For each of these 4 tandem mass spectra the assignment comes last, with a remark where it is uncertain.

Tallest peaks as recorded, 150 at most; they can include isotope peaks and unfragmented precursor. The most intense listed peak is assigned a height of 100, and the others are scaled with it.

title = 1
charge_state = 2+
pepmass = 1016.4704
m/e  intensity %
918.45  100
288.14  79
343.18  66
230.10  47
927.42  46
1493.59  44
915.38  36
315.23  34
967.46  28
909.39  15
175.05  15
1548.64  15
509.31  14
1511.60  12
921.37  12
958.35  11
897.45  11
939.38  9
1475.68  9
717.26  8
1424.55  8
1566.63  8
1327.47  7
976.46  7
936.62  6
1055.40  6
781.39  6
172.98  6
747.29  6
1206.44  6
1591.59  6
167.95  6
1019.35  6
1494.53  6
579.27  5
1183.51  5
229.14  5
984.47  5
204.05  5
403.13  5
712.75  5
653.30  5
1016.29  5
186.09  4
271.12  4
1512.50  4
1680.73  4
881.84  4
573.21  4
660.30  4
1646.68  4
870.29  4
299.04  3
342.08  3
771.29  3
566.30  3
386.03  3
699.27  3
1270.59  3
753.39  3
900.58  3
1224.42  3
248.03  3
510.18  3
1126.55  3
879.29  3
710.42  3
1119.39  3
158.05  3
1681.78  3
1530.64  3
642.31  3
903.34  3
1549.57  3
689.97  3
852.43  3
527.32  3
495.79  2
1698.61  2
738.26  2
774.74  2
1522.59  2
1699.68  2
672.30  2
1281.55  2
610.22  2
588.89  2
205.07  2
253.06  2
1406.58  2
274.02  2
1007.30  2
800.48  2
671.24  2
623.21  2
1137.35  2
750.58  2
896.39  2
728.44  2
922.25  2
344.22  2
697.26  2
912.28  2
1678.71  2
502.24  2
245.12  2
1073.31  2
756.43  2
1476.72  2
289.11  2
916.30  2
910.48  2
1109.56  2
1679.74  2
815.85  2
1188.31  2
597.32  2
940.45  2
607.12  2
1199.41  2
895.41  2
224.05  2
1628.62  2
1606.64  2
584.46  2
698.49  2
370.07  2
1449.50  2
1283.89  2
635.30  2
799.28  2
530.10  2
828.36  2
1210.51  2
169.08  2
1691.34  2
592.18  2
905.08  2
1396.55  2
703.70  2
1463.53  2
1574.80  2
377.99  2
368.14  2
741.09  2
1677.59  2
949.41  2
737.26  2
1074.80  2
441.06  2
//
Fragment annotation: 288.14 is y(2); 343.18 is b(1); 915.38 is y(9); 315.23 is a(1); 967.46 is parent-H3PO4(2+); 175.05 is y(1); 509.31 is b(3)-H3PO4; 897.45 is y(9)-H2O; 717.26 is y(7); 1055.40 is y(11)-H3PO4; 781.39 is b(7)-H3PO4; 1206.44 is y(12)-H2O; 1591.59 is y(17)-H3PO4; 1019.35 is b(9)-H3PO4; 579.27 is a(3); 1183.51 is y(13)-H3PO4; 984.47 is y(10)-H3PO4; 403.13 is y(3); 653.30 is b(5)-H3PO4; 271.12 is y(2)-NH3; 573.21 is y(5); 660.30 is y(6); 1646.68 is b(16)-H3PO4; 566.30 is b(4)-H3PO4; 699.27 is y(7)-H2O; 1270.59 is y(14)-H3PO4; 1224.42 is y(12); 510.18 is b(3)-H3PO4 M+1; 1126.55 is y(12)-H3PO4; 879.29 is b(7); 710.42 is b(6)-H3PO4; 158.05 is y(1)-NH3; 1530.64 is b(14); 642.31 is y(6)-H2O; 852.43 is b(8)-H3PO4; 1281.55 is y(13); 502.24 is y(4); 916.30 is y(9) M+1
First choice: [TMT6plex]-LPS[Phospho]GSGAAS[Phospho]PTGSAVDIR 70%; or [TMT6plex]-LPSGS[Phospho]GAAS[Phospho]PTGSAVDIR 30%
The peaks do not settle the modification site.
Protein match: Neuroblast differentiation-associated protein AHNAK (AHNAK, Q09666)
Measured neutral mass: 2030.926 Da

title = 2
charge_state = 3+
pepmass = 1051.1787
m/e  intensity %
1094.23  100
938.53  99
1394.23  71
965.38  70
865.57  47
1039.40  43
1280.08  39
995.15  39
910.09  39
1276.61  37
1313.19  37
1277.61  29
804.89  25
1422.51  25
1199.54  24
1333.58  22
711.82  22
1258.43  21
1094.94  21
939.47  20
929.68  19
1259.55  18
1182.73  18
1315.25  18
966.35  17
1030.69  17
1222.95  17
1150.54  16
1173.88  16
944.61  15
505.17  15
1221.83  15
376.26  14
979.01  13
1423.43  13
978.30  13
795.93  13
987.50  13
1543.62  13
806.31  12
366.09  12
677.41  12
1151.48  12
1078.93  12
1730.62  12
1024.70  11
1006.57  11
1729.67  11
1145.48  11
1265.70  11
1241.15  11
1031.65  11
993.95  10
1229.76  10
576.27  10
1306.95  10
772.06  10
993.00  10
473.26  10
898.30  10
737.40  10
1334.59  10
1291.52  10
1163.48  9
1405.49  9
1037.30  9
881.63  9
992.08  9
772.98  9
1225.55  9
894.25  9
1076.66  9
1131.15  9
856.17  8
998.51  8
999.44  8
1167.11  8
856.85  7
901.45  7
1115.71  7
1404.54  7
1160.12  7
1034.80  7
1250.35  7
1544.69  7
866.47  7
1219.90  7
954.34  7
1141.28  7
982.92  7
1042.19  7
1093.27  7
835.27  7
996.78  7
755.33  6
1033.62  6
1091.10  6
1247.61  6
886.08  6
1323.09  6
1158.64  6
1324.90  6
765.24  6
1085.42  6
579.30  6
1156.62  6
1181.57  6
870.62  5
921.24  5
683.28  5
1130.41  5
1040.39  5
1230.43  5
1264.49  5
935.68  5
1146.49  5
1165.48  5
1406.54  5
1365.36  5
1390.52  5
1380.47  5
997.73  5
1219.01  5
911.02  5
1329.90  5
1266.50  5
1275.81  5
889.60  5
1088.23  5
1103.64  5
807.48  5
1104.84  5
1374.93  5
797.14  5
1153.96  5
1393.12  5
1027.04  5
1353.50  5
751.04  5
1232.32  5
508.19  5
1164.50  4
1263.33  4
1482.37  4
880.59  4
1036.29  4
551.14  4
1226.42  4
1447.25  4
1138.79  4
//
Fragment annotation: 1094.23 is y(19)(2+); 938.53 is y(16)(2+); 965.38 is b(7); 865.57 is b(14)(2+); 995.15 is y(17)(2+); 910.09 is y(15)(2+); 1276.61 is b(10); 1277.61 is b(10) M+1; 804.89 is y(13)(2+); 1422.51 is y(12); 1199.54 is y(21)(2+); 1333.58 is b(11); 1315.25 is b(24)-H2O(2+); 966.35 is b(7) M+1; 1150.54 is y(9) or y(20)(2+); 1173.88 is b(21)(2+); 944.61 is b(16)(2+); 505.17 is y(2); 376.26 is y(1); 1423.43 is y(12) M+1; 978.30 is y(7); 1543.62 is b(13); 806.31 is y(5); 677.41 is y(4); 1730.62 is b(14) M+1; 1729.67 is b(14); 1145.48 is b(9)-H2O; 576.27 is y(3); 473.26 is b(3)-H3PO4; 1334.59 is b(11) M+1; 1291.52 is y(23)(2+); 1163.48 is b(9); 1405.49 is y(12)-NH3; 894.25 is b(15)(2+); 1404.54 is y(12)-H2O; 1544.69 is b(13) M+1; 755.33 is b(5); 1264.49 is y(10); 1146.49 is b(9)-H2O M+1; 1406.54 is y(12)-NH3 M+1; 807.48 is y(5) M+1
First choice: [TMT6plex]-SSS[Phospho]PSPLPTLGPLWGTNGDGDETAEK[TMT6plex] 60%; or [TMT6plex]-SS[Phospho]SPSPLPTLGPLWGTNGDGDETAEK[TMT6plex] 15%; or [TMT6plex]-SSSPS[Phospho]PLPTLGPLWGTNGDGDETAEK[TMT6plex] 15%
The peaks do not settle the modification site.
Protein match: GRB10-interacting GYF protein 1 (GIGYF1, O75420)
Measured neutral mass: 3150.514 Da

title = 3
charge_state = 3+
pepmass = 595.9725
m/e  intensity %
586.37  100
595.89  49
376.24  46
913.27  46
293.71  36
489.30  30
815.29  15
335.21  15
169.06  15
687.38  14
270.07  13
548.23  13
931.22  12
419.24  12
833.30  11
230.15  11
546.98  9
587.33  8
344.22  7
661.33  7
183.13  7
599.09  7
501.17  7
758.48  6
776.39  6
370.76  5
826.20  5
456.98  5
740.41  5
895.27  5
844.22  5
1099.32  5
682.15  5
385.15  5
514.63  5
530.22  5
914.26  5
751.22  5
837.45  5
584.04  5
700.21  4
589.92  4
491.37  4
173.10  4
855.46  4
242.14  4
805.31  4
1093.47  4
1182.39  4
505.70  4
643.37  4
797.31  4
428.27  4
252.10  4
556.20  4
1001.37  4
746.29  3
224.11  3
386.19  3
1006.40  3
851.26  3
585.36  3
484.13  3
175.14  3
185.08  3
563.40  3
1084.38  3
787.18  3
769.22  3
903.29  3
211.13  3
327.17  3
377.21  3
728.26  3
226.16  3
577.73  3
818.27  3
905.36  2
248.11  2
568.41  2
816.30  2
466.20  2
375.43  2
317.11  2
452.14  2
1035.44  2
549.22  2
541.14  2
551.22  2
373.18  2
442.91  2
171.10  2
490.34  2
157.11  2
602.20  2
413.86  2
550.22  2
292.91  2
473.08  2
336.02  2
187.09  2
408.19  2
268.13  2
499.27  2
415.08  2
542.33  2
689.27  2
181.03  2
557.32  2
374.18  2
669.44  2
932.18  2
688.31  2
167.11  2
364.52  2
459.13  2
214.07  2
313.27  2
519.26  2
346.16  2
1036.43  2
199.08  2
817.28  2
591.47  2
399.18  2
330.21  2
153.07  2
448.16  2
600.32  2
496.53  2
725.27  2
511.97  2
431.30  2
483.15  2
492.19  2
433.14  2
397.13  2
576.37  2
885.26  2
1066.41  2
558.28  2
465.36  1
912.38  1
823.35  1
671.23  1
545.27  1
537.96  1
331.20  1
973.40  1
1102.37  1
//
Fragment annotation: 586.37 is y(3); 376.24 is y(1); 913.27 is b(7)-H2O; 293.71 is y(3)(2+); 489.30 is y(2); 687.38 is y(4); 931.22 is b(7); 419.24 is y(6)-H2O(2+); 833.30 is b(7)-H3PO4; 587.33 is y(3) M+1; 599.09 is b(3); 758.48 is y(5); 740.41 is y(5)-H2O; 844.22 is b(6); 1099.32 is b(9); 914.26 is b(7)-H2O M+1; 700.21 is b(4); 855.46 is y(6); 428.27 is y(6)(2+); 1001.37 is b(9)-H3PO4; 746.29 is b(6)-H3PO4; 484.13 is b(2); 787.18 is b(5); 769.22 is b(5)-H2O; 377.21 is y(1) M+1; 317.11 is b(1); 490.34 is y(2) M+1; 602.20 is b(4)-H3PO4; 689.27 is b(5)-H3PO4; 932.18 is b(7) M+1; 688.31 is y(4) M+1
First choice: [TMT6plex]-SS[Phospho]DTSGSPATPLK[TMT6plex] 90%; or [TMT6plex]-S[Phospho]SDTSGSPATPLK[TMT6plex] 10%
The peaks do not settle the modification site.
Chemical formula: C67[13C]8H127N16[15N]2O29P
Cleavages seen: 12 of 12
Protein match: Amyloid beta A4 precursor protein-binding family B member 1-interacting protein (APBB1IP, Q7Z5R6)
Measured neutral mass: 1784.896 Da
Order taken from the database: none

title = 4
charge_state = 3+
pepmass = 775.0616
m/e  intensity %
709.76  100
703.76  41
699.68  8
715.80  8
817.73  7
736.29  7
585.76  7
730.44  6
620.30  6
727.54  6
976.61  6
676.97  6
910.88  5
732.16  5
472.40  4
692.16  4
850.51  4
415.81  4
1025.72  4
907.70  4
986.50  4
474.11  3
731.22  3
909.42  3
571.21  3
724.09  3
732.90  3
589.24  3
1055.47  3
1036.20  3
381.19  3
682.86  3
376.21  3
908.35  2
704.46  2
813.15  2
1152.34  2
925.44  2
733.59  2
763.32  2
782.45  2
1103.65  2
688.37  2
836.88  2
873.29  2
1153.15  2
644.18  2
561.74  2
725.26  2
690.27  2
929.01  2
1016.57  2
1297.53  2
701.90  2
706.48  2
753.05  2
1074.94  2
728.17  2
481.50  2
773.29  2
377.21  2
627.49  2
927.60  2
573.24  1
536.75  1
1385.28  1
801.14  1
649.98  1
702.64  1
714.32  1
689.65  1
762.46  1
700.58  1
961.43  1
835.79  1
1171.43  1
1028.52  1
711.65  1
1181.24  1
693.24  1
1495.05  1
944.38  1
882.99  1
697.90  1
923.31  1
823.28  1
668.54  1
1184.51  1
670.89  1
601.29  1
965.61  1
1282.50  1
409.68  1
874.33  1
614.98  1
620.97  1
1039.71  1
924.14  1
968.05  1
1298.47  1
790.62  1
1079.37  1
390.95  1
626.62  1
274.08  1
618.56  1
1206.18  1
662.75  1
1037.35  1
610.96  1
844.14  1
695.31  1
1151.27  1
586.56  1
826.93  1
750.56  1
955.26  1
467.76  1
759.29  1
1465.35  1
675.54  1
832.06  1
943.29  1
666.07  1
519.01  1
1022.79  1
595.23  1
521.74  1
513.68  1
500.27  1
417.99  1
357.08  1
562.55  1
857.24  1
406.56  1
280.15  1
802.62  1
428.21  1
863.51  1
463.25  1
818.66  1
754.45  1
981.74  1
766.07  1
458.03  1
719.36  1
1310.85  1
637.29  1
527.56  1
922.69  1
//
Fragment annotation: 620.30 is b(7)-H3PO4(2+); 727.54 is y(7)-H2O; 976.61 is b(14)-H3PO4(2+); 676.97 is b(8)-H3PO4(2+); 472.40 is b(5)-H3PO4(2+); 415.81 is b(4)-H3PO4(2+); 1025.72 is b(14)(2+); 986.50 is y(9); 474.11 is y(4); 732.90 is y(13)-H3PO4(2+); 1055.47 is y(10)-H3PO4; 925.44 is b(12)(2+); 733.59 is a(3); 873.29 is y(8); 874.33 is y(8) M+1
First choice: [TMT6plex]-K[TMT6plex]SSS[Phospho]LES[Phospho]LQTAVAEVR 70%; or [TMT6plex]-K[TMT6plex]S[Phospho]SSLES[Phospho]LQTAVAEVR 15%; or [TMT6plex]-K[TMT6plex]SS[Phospho]SLES[Phospho]LQTAVAEVR 15%
The peaks do not settle the modification site.
Protein match: Partitioning defective 3 homolog B (PARD3B, Q8TEW8)
Measured neutral mass: 2322.163 Da

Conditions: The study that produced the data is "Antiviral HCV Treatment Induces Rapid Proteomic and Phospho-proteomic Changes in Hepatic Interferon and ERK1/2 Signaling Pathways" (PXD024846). The analysed material came from Homo sapiens. Instrument for these spectra: Orbitrap Fusion. Fragment masses are of low resolution, good to about 0.5 m/z.